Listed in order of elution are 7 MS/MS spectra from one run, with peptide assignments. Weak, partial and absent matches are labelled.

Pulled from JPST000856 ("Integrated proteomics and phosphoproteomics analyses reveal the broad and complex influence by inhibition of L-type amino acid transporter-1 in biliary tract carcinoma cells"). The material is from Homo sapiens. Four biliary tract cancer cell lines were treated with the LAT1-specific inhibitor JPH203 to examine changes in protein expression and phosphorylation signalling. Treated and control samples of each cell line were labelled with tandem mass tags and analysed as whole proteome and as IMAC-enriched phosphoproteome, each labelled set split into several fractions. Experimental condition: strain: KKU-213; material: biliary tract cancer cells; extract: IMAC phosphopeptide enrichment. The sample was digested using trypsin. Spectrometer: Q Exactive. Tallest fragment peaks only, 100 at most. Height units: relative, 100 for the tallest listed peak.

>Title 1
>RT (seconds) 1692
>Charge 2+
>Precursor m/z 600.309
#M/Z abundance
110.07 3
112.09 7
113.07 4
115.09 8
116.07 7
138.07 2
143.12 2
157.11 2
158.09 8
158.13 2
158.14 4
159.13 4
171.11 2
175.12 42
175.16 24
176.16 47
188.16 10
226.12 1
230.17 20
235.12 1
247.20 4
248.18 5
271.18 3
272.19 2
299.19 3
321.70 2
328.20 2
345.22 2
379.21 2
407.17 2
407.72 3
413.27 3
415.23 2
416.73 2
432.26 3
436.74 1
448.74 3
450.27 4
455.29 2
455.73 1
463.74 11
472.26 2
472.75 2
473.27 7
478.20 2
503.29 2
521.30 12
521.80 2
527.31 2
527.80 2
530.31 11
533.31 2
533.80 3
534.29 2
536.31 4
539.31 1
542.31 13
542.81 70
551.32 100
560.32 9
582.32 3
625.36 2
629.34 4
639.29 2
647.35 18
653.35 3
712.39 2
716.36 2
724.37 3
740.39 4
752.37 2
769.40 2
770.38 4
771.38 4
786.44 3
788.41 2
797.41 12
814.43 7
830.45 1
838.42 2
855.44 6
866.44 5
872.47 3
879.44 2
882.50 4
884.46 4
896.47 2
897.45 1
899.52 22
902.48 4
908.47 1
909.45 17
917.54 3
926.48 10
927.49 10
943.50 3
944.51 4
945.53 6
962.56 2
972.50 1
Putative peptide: (tmt)-S(ph)RSGASGLR
Match probability: 98%
Matched intensity: 34%
Bonds covered: 6 of 8
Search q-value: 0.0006
Matched peaks: 112.09 = imm(R-NH3); 157.11 = y1-H2O; 158.09 = y1-NH3; 175.12 = y1; 230.17 = intact tag; 271.18 = y2-NH3; 328.20 = y3-NH3; 345.22 = y3; 379.21 = b6-H3PO4++; 407.72 = b7-H3PO4++; 415.23 = y4-NH3; 432.26 = y4; 455.29 = b2-H3PO4; 503.29 = y5; 551.32 = precursor-H3PO4++; 560.32 = y6; 629.34 = y7-H2O; 647.35 = y7; 814.43 = b7-H3PO4

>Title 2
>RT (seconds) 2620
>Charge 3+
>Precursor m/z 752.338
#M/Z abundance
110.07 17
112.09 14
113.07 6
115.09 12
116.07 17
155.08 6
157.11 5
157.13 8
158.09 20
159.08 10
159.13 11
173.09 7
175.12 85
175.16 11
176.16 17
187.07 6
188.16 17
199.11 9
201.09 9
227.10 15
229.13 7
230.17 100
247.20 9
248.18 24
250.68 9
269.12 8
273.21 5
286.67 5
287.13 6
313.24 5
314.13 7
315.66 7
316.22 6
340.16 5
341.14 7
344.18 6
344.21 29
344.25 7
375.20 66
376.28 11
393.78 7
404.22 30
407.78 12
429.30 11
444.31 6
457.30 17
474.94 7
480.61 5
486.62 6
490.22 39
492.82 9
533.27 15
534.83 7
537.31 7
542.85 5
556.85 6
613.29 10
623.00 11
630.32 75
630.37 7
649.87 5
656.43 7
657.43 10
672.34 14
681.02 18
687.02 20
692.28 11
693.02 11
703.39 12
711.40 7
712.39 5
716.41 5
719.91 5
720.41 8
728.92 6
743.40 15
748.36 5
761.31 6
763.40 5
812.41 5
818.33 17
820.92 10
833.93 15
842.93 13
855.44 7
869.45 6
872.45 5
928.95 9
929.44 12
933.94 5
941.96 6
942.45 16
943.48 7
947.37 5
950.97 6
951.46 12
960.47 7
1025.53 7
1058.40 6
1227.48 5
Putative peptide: (tmt)-NLK(tmt)TS(ph)QEGS(ph)SDDAER
Match probability: 75%
Could also be: (tmt)-NLK(tmt)T(ph)SQEGS(ph)SDDAER (confidence 20%)
The peaks do not settle the modification site.
Matched peaks under the best match: 112.09 = imm(R-NH3); 157.11 = y1-H2O; 158.09 = y1-NH3; 175.12 = y1; 230.17 = intact tag; 287.13 = y2-NH3; 316.22 = a1; 344.21 = b1; 375.20 = y3; 407.78 = b3++; 429.30 = a2; 457.30 = b2; 490.22 = y4; 492.82 = b5-H3PO4++; 556.85 = b6-H3PO4++; 649.87 = b8-H3PO4++; 692.28 = y6; 761.31 = y7-H3PO4; 818.33 = y8-H3PO4; 947.37 = y9-H3PO4

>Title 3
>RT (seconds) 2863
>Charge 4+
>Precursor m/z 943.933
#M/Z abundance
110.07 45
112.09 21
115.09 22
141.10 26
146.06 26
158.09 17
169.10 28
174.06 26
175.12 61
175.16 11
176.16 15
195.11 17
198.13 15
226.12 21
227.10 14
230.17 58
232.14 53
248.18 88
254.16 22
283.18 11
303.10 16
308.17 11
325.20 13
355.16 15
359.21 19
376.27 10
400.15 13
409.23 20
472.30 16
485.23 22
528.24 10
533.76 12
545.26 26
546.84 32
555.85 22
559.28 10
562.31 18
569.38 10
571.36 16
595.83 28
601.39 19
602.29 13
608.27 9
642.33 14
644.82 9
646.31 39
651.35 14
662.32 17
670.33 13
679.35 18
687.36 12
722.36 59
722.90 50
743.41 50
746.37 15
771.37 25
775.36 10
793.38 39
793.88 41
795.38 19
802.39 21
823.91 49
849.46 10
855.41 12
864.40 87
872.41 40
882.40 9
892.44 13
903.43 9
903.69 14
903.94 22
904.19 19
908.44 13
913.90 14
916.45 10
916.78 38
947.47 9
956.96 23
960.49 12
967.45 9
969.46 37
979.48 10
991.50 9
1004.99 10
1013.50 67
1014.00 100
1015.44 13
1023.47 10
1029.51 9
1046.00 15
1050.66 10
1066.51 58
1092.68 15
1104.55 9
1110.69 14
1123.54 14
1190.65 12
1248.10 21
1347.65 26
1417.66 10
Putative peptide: (ac)-MEPAPARS(ph)PRPQQDPARPQEPTM(ox)PPPETPSEGR
Match probability: 90%
Matched intensity: 35%
Bonds covered: 13 of 32
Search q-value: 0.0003
Matched peaks: 112.09 = imm(R-NH3); 146.06 = a1; 158.09 = y1-NH3; 174.06 = b1; 175.12 = y1; 232.14 = y2; 303.10 = b2; 325.20 = internal-PAR; 355.16 = internal-PQE; 400.15 = b3; 485.23 = y9++; 528.24 = y5-NH3; 533.76 = y10++; 545.26 = y5; 559.28 = b10-H3PO4++; 608.27 = b10++; 646.31 = y6; 679.35 = internal-PARPQE; 722.36 = internal-PRPQQD; 775.36 = y7; 793.38 = b14-H3PO4++; 793.88 = b14-H3PO4++ 13C; 795.38 = b7; 864.40 = b8-H3PO4; 872.41 = y8; 969.46 = y9; 1066.51 = y10; 1347.65 = y13-CH4SO

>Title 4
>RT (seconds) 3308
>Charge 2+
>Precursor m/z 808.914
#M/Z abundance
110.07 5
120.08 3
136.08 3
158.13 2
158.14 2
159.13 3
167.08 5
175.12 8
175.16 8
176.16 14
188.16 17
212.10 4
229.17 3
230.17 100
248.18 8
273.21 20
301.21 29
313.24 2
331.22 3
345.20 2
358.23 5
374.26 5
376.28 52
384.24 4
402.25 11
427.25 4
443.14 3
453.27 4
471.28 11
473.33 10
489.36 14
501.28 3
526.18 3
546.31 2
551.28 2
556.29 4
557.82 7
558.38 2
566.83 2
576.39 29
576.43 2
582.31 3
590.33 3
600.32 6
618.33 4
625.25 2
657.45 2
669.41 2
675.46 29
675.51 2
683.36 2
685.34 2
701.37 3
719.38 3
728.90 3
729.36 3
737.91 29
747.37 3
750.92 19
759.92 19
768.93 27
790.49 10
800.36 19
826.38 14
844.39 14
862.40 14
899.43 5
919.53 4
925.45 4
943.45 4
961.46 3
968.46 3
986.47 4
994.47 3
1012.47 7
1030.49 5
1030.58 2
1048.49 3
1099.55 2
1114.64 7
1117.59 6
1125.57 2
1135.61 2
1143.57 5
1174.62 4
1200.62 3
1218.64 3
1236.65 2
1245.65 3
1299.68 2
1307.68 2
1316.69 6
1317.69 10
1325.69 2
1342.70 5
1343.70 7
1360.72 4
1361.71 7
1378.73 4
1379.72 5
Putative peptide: (tmt)-ATS(ph)EEDVSIK(tmt)
Match probability: 95%
Could also be: (tmt)-AT(ph)SEEDVSIK(tmt) (confidence 5%)
The peaks do not settle the modification site.
Matched intensity: 48%
Bonds covered: 8 of 9
Matched peaks under the best match: 230.17 = intact tag; 273.21 = a1; 301.21 = b1; 374.26 = a2; 376.28 = y1; 384.24 = b2-H2O; 402.25 = b2; 471.28 = b3-H3PO4; 489.36 = y2; 558.38 = y3-H2O; 576.39 = y3; 600.32 = b4-H3PO4; 657.45 = y4-H2O; 675.46 = y4; 729.36 = b5-H3PO4; 759.92 = precursor-H3PO4++; 790.49 = y5; 844.39 = b6-H3PO4; 919.53 = y6; 943.45 = b7-H3PO4; 1030.49 = b8-H3PO4; 1117.59 = y8-H3PO4; 1143.57 = b9-H3PO4; 1218.64 = y9-H3PO4

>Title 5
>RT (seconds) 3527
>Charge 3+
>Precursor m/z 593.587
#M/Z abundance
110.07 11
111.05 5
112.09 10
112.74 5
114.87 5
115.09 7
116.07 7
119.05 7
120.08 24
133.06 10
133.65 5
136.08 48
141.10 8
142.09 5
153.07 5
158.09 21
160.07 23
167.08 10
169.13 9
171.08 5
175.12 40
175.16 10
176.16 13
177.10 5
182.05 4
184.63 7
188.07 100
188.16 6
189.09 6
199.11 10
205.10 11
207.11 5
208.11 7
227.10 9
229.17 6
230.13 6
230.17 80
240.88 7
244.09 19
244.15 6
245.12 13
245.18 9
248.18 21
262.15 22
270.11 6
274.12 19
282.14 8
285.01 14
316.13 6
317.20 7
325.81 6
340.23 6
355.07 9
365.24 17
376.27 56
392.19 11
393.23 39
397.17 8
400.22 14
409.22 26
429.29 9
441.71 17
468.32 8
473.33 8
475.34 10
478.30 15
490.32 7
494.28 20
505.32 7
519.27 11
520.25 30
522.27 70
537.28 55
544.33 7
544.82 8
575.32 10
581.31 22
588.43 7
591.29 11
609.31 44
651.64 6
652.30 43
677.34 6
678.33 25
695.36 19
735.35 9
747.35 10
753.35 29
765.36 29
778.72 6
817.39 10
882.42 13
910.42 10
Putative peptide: (tmt)-YESSS(ph)YTDQFSR
Match probability: 60%
Could also be: (tmt)-YESS(ph)SYTDQFSR (confidence 35%)
The peaks do not settle the modification site.
Matched peaks under the best match: 112.09 = imm(R-NH3); 120.08 = imm(F); 136.08 = imm(Y); 158.09 = y1-NH3; 175.12 = y1; 230.17 = intact tag; 244.09 = internal-DQ; 245.12 = y2-NH3; 262.15 = y2; 365.24 = a1; 392.19 = y3-NH3; 393.23 = b1; 409.22 = y3; 494.28 = a2; 519.27 = y4-H2O; 520.25 = y4-NH3; 522.27 = b2; 537.28 = y4; 581.31 = a3; 591.29 = b3-H2O; 609.31 = b3; 652.30 = y5; 678.33 = b4-H2O; 753.35 = y6; 765.36 = b5-H3PO4

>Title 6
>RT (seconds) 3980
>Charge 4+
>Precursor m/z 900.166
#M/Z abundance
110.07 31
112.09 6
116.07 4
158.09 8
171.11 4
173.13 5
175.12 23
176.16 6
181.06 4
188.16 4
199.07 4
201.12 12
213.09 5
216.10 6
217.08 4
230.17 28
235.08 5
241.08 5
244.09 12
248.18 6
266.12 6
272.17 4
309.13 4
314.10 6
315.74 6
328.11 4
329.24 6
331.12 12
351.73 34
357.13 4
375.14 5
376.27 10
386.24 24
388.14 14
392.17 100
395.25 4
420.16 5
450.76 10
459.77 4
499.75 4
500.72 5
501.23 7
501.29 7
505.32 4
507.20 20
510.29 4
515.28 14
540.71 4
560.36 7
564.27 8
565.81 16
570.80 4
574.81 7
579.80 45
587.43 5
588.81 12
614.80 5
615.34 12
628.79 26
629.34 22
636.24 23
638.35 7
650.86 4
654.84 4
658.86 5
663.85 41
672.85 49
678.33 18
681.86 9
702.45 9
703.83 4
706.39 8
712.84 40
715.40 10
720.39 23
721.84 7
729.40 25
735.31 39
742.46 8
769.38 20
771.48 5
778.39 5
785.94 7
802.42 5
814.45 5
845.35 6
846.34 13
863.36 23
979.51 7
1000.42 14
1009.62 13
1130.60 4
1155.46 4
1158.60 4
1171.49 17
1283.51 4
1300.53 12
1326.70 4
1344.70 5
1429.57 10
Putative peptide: (tmt)-K(tmt)DS(ph)EEEVSLLGSQDIEEGNHQVEDGC(cam)R
Match probability: 99%
Matched intensity: 72%
Bonds covered: 18 of 26
Matched peaks: 110.07 = imm(H); 112.09 = imm(R-NH3); 158.09 = y1-NH3; 171.11 = internal-LG; 173.13 = internal-SL-CO; 175.12 = y1; 201.12 = internal-SL; 216.10 = internal-SQ; 230.17 = intact tag; 244.09 = internal-QD; 266.12 = internal-HQ; 309.13 = internal-GNH; 331.12 = internal-SQD; 351.73 = b2++; 375.14 = y3-NH3; 386.24 = b3-H3PO4++; 388.14 = internal-GSQD; 392.17 = y3; 450.76 = b4-H3PO4++; 499.75 = b4++; 500.72 = y8++; 507.20 = y4; 515.28 = b5-H3PO4++; 564.27 = b5++; 579.80 = b6-H3PO4++; 587.43 = b1; 628.79 = b6++; 629.34 = b7-H3PO4++; 636.24 = y5; 672.85 = b8-H3PO4++; 678.33 = b7++; 702.45 = b2; 712.84 = b8-H2O++; 721.84 = b8++; 729.40 = b9-H3PO4++; 735.31 = y6; 769.38 = b9-H2O++; 771.48 = b3-H3PO4; 778.39 = b9++; 785.94 = b10-H3PO4++; 814.45 = b11-H3PO4++; 845.35 = y7-H2O; 846.34 = y7-NH3; 863.36 = y7; 979.51 = b14-H3PO4++; 1000.42 = y8; 1158.60 = b6-H3PO4; 1171.49 = y10; 1283.51 = y11-NH3; 1300.53 = y11; 1344.70 = b8-H3PO4; 1429.57 = y12

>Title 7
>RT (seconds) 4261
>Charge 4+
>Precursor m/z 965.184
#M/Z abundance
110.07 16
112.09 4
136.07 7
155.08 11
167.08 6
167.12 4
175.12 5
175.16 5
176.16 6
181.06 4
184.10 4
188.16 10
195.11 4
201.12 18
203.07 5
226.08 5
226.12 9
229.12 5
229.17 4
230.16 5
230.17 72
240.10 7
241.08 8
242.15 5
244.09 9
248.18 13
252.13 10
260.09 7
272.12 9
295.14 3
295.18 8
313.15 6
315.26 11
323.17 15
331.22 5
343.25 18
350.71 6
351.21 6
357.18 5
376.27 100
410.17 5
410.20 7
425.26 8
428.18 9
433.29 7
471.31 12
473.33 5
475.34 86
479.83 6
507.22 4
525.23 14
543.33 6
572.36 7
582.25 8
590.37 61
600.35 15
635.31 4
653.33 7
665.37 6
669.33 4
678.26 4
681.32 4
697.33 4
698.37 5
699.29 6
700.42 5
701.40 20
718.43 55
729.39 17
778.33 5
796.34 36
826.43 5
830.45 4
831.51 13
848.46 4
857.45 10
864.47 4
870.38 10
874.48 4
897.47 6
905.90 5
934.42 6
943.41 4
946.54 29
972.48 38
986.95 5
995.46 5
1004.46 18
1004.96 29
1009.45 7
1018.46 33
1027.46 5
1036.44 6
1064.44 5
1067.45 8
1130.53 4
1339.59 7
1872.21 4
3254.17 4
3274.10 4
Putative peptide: (tmt)-LQEEQDGGS(ph)SDEDRAGPAPPGAS(ph)DGVDIQDVK(tmt)
Match probability: 50%
Could also be: (tmt)-LQEEQDGGSS(ph)DEDRAGPAPPGAS(ph)DGVDIQDVK(tmt) (confidence 30%); (tmt)-LQEEQDGGS(ph)S(ph)DEDRAGPAPPGASDGVDIQDVK(tmt) (confidence 10%)
The peaks do not settle the modification site.
Matched peaks under the best match: 112.09 = imm(R-NH3); 155.08 = internal-GP; 167.12 = internal-PP-CO; 195.11 = internal-PP; 201.12 = internal-DI-CO; 203.07 = internal-SD; 226.12 = internal-AGP; 229.12 = internal-DI; 230.17 = intact tag; 242.15 = internal-IQ; 244.09 = internal-QD; 252.13 = internal-PPG; 272.12 = internal-DGV; 315.26 = a1; 323.17 = internal-GPAP; 343.25 = b1; 350.71 = y4-H2O++; 357.18 = internal-DIQ; 376.27 = y1; 471.31 = b2; 475.34 = y2; 572.36 = a3; 590.37 = y3; 600.35 = b3; 700.42 = y4-H2O; 701.40 = y4-NH3; 718.43 = y4; 729.39 = b4; 831.51 = y5; 857.45 = b5; 943.41 = b16-H3PO4++; 946.54 = y6; 972.48 = b6; 1027.46 = b18-H3PO4++; 1067.45 = b18-H2O++